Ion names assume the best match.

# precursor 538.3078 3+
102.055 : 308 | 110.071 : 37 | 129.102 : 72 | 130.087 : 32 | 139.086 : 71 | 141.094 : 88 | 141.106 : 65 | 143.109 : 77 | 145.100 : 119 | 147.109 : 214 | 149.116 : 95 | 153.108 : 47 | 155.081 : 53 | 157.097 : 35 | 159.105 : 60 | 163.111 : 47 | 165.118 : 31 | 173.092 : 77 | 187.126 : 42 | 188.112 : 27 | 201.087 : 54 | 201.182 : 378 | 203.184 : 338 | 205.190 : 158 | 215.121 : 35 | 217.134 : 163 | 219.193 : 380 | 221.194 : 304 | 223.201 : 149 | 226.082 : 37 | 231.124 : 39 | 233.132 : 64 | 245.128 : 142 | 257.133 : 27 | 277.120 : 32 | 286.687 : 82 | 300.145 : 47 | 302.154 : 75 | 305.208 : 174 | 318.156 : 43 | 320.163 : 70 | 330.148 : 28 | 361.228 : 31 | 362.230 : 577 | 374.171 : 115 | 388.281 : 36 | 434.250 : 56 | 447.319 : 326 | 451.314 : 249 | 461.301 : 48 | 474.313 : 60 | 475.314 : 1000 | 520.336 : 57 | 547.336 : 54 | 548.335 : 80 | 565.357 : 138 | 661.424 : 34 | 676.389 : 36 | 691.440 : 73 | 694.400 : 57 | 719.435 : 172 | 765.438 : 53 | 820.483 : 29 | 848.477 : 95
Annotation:
* 451.314 = y1+
* 565.357 = y2+
* 694.400 = y3+
* 765.438 = y4+
* 362.230 = b1+
* 475.314 = b2+
* 719.435 = b4+
* 848.477 = b5+
* 548.335 = y2-NH3+
* 676.389 = y3-H2O+
* 447.319 = a2+
* 691.440 = a4+
* 820.483 = a5+
* 374.171 = internal-PFE
* 102.055 = imm E
* 305.208 = whole tag
Proposed peptide: (itraq8)-GLPFEAENK(itraq8)
Confidence: secure
Other possibilities: n/a
Modifications: an iTRAQ 8-plex tag on the N-terminus and an iTRAQ 8-plex tag on K9
Elemental formula: C59[13C]14H117N17[15N]2O21
Calculated monoisotopic mass: 1611.9082 Da
Precursor error: -4.1 ppm
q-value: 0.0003
Measured neutral mass: 1611.902 Da

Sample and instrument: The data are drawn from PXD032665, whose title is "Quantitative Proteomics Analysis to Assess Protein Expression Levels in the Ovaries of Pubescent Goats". Source species: Capra hircus. Sample conditions: strain: Anhui white goat; material: ovary; itraq mix: prepubertal and pubertal ovaries. Digestion enzyme: trypsin. Mass spectrometer used: Q Exactive HF.